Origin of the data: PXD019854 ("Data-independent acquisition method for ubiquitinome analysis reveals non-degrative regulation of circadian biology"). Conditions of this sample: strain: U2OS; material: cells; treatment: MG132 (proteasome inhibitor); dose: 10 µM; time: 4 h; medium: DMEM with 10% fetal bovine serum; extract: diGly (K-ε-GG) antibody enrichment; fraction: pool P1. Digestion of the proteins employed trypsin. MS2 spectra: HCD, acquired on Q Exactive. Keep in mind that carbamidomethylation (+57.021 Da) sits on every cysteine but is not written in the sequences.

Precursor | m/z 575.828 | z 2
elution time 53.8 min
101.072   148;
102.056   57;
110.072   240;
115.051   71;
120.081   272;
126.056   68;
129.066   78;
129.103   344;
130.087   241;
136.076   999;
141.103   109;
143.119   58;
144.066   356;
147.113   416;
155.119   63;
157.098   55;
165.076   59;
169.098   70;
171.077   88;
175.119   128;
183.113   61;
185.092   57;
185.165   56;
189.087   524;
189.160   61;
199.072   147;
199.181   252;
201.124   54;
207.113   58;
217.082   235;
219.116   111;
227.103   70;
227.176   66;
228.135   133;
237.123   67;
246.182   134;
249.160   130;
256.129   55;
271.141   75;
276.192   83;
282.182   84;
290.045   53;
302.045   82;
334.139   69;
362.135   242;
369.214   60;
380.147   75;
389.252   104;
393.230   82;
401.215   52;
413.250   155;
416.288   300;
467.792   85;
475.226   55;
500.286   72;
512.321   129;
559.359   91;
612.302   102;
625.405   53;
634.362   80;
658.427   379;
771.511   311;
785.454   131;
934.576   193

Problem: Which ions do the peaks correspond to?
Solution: 147.113: y1 +K, 246.182: y2 +V, 416.288: y4 +GL, 658.427: y5 +K(+114.04), 771.511: y6 +L, 934.576: y7 +Y, 467.792: y7²⁺, 217.082: b2 +DT, 380.147: b3 +Y, 129.103: y1-H2O, 130.087: y1-NH3, 199.072: b2-H2O, 362.135: b3-H2O, 189.087: a2, 413.250: internal LK(+114.04)G, 512.321: internal K(+114.04)GLV, 136.076: imm Y

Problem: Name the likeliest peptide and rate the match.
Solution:
- DTYLK(+114.04)GLVK (99%)

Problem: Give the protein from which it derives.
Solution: Extended synaptotagmin-2 (ESYT2, A0FGR8), residues 401 to 409.

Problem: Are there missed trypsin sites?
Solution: No missed sites.